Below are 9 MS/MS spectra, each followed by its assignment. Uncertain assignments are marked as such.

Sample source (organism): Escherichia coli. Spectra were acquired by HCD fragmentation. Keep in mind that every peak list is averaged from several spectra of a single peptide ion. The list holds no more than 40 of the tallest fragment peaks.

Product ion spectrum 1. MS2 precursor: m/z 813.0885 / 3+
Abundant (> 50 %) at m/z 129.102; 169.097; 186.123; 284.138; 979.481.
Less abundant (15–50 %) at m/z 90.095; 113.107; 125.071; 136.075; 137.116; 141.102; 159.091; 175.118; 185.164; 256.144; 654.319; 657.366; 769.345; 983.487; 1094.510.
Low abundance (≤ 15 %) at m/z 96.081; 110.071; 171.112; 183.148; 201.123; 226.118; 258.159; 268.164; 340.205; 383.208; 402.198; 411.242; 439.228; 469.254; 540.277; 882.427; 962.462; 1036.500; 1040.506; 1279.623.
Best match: LVKPWVGGY(cam)TGKDPLDNTYTR - strong
What each peak is: {"175.12": "y1+", "439.23": "y3+", "540.28": "y4+", "654.32": "y5+", "769.35": "y6+", "882.43": "y7+", "979.48": "y8+", "1094.51": "y9+", "1279.62": "y11+", "258.16": "y2-H2O+", "962.46": "y8-NH3+", "185.16": "a2+", "383.21": "internal PWV", "402.20": "internal TGKD", "136.08": "immonium Y", "159.09": "immonium W"}

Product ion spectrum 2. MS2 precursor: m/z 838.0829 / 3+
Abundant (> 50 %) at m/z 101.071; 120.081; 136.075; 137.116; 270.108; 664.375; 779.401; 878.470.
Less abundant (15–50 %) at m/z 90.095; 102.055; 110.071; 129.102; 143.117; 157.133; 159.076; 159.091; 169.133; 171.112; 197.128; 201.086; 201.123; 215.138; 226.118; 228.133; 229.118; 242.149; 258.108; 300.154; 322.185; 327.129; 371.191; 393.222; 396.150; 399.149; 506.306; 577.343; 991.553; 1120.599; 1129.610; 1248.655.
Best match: SGPGDEFYLQAVQELVDSALAHR(+10) - strong
What each peak is: {"322.19": "y2+", "393.22": "y3+", "506.31": "y4+", "577.34": "y5+", "664.38": "y6+", "779.40": "y7+", "878.47": "y8+", "991.55": "y9+", "1120.60": "y10+", "1248.66": "y11+", "396.15": "b5-H2O+", "143.12": "internal AV-CO", "159.08": "internal SA", "171.11": "internal AV", "228.13": "internal VQ", "242.15": "internal LQ", "258.11": "internal QE", "270.11": "internal PGD", "327.13": "internal GPGD", "371.19": "internal QEL", "399.15": "internal PGDE", "101.07": "immonium Q", "102.06": "immonium E", "110.07": "immonium H", "120.08": "immonium F", "136.08": "immonium Y"}

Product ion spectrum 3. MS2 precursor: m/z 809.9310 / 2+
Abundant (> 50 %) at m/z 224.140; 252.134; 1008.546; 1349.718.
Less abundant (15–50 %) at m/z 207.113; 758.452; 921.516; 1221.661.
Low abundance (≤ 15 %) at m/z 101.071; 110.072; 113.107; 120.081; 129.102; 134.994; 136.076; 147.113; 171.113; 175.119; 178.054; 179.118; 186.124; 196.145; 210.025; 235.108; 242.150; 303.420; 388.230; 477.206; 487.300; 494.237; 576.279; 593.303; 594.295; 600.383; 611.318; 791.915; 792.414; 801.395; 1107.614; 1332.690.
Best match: (ac)-QVQNVSYGTIVNVR - very strong
What each peak is: {"175.12": "y1+", "388.23": "y3+", "487.30": "y4+", "600.38": "y5+", "758.45": "y7+", "921.52": "y8+", "1008.55": "y9+", "1107.61": "y10+", "1221.66": "y11+", "1349.72": "y12+", "611.32": "b5+", "1332.69": "y12-NH3+", "252.13": "b2-H2O+", "494.24": "b4-H2O+", "593.30": "b5-H2O+", "242.15": "a2+", "101.07": "immonium Q", "136.08": "immonium Y"}

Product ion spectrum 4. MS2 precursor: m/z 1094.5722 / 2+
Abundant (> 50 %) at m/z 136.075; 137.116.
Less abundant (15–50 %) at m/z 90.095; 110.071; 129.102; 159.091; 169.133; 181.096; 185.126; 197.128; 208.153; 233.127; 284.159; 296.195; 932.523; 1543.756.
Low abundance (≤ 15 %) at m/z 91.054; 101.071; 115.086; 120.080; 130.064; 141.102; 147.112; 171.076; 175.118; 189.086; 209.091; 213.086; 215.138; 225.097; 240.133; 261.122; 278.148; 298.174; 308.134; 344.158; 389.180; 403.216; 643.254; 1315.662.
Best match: AAPTPAK(+8)PMGPNDYMVIGLAR(+10) - strong
What each peak is: {"185.13": "y1+", "932.52": "y8+", "1315.66": "y12+", "1543.76": "y14+", "240.13": "b3+", "115.09": "a2+", "136.08": "immonium Y"}

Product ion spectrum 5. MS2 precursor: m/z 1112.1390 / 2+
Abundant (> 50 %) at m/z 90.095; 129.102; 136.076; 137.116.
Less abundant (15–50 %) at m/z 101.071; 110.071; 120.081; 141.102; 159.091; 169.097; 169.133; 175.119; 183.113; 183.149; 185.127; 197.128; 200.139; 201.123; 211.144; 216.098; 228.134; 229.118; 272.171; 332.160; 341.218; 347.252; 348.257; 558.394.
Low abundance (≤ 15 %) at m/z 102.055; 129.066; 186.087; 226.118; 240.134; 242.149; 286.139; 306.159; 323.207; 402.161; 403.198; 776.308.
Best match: QVILLDKVANLGSLGDQVNVK - weak
What each peak is: {"228.13": "b2+", "341.22": "b3+", "129.10": "y1-H2O+", "323.21": "b3-H2O+", "101.07": "a1+", "200.14": "a2+"}

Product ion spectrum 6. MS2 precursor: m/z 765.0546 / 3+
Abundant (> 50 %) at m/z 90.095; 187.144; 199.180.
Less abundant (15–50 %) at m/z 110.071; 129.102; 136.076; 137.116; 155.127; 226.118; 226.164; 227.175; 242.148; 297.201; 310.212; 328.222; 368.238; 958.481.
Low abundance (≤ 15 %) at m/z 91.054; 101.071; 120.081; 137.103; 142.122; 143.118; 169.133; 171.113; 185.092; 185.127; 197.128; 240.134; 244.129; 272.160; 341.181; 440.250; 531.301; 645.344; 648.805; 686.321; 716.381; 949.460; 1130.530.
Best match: IITIGSVVGT(ac)M(ox)GNGGQANYAAAK(ac) - weak
What each peak is: {"227.18": "b2+", "328.22": "b3+", "171.11": "y1-H2O+", "242.15": "y2-H2O+", "310.21": "b3-H2O+", "199.18": "a2+", "226.12": "internal GSV-H2O", "244.13": "internal GSV", "272.16": "internal TIG", "101.07": "immonium Q", "136.08": "immonium Y", "143.12": "immonium K(ac)"}

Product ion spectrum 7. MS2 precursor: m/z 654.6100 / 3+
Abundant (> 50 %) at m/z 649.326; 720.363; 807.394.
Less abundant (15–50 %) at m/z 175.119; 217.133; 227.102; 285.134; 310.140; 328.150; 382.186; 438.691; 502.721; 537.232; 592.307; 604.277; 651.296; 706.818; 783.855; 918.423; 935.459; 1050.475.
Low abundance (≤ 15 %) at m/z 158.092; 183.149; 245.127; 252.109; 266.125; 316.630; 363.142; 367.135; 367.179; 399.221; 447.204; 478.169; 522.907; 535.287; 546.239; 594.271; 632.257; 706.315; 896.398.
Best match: C(triox)PFHQGGHDQSAGGGTTTR - very strong
What each peak is: {"175.12": "y1+", "535.29": "y5+", "592.31": "y6+", "649.33": "y7+", "720.36": "y8+", "807.39": "y9+", "935.46": "y10+", "1050.48": "y11+", "594.27": "y12++", "651.30": "y14++", "783.86": "y16++", "522.91": "y16+++", "604.28": "y18+++", "158.09": "y1-NH3+", "918.42": "y10-NH3+", "706.32": "y15-H2O++", "706.82": "y15-NH3++", "217.13": "internal PF-CO", "245.13": "internal PF", "252.11": "internal GGH", "266.13": "internal HQ", "285.13": "internal FH", "367.14": "internal GGHD", "382.19": "internal PFH"}

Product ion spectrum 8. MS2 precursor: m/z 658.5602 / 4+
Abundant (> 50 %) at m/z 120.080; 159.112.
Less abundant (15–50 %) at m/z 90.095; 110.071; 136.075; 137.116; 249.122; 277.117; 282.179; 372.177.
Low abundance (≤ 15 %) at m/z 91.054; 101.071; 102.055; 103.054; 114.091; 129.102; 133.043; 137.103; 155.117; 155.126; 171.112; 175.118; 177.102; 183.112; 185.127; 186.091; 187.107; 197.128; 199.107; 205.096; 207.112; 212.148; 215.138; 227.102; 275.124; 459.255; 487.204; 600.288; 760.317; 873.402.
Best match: SVFELTQQHHH(cam)DH(cam)LIC(cam)LDCGK - very weak; SVFELTQQHH(cam)HDH(cam)LIC(cam)LDCGK - very weak; SVFELTQQH(cam)HHDH(cam)LIC(cam)LDCGK - very weak; SVFELTQQHH(cam)H(cam)DHLIC(cam)LDCGK - very weak
The peaks do not settle the modification site.
What each peak is (top candidate): {"187.11": "b2+", "129.10": "y1-H2O+", "159.11": "a2+", "101.07": "immonium Q", "102.06": "immonium E", "110.07": "immonium H", "120.08": "immonium F", "133.04": "immonium C(cam)"}

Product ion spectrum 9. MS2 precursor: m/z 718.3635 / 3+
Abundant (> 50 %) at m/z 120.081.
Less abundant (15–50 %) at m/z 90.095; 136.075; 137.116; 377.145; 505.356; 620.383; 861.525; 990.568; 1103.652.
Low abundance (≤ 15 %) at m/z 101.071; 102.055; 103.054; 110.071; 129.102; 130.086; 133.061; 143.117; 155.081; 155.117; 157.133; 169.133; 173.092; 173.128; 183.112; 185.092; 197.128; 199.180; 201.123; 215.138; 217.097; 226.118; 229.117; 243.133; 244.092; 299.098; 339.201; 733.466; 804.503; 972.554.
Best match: FNN(deam)FINDSLLEGAIDALK(deam)R(cit) - very weak; FN(deam)NFINDSLLEGAIDALK(deam)R(cit) - very weak
The peaks do not settle the modification site.
What each peak is (top candidate): {"377.15": "b3+", "201.12": "y3-NH3++", "102.06": "immonium E", "120.08": "immonium F"}